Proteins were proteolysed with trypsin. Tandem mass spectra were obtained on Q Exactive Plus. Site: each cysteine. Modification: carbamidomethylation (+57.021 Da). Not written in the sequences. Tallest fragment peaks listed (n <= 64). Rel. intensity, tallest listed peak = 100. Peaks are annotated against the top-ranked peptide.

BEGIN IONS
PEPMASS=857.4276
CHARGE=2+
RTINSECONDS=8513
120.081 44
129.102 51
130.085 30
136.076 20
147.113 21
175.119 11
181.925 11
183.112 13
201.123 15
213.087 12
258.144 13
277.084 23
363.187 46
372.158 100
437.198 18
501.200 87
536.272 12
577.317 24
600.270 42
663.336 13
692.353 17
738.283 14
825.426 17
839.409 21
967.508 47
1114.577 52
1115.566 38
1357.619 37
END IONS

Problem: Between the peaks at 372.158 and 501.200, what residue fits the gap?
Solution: The gap equals 129.042 and corresponds to glutamate (E), which has a residue mass of 129.043.

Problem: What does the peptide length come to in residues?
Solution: Number of residues: 14.

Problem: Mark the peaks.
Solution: {"147.113": "y1 +K", "363.187": "y3 +SE", "577.317": "y5 +TI", "839.409": "y7 +FD", "967.508": "y8 +K", "1114.577": "y9 +F", "372.158": "b3 +[Gln->pyro-Glu]-QLM[Oxidation]", "501.200": "b4 +E", "600.270": "b5 +V", "129.102": "y1-H2O", "130.085": "y1-NH3", "258.144": "y2-H2O", "663.336": "y11-NH3^2", "536.272": "b5-CH4SO", "825.426": "precursor-CH4SO^2", "183.112": "internal IS-H2O", "201.123": "internal IS", "277.084": "internal M[Oxidation]E", "120.081": "imm(F)"}

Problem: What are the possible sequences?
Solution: [Gln->pyro-Glu]-QLM[Oxidation]EVFKFDTISEK
Conf.: 0.99